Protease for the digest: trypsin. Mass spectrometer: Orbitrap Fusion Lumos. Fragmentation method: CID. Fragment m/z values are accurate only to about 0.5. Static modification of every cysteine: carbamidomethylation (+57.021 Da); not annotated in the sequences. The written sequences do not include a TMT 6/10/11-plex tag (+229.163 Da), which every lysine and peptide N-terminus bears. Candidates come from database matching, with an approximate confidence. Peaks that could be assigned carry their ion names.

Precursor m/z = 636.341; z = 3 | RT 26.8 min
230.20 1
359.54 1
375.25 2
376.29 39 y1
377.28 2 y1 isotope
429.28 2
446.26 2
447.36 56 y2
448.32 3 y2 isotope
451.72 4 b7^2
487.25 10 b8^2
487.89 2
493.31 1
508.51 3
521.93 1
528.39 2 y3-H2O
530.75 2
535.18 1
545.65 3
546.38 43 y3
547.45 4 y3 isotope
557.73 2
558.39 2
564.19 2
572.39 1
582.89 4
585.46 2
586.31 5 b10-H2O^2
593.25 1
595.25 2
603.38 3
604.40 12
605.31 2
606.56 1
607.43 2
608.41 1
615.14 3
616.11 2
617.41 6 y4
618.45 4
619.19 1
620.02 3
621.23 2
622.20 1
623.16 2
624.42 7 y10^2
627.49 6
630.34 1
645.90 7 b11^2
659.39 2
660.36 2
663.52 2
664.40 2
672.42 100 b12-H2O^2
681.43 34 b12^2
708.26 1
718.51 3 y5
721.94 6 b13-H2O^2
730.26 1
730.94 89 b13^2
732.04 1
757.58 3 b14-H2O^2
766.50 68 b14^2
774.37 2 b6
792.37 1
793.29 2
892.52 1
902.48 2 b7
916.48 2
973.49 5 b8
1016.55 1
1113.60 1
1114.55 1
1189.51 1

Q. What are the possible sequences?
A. AGACANQASETAVAK
Certainty: 0.99

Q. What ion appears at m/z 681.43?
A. m/z 681.43 is b12^2: the first 12 residues (AGACANQASETA), charge 2+.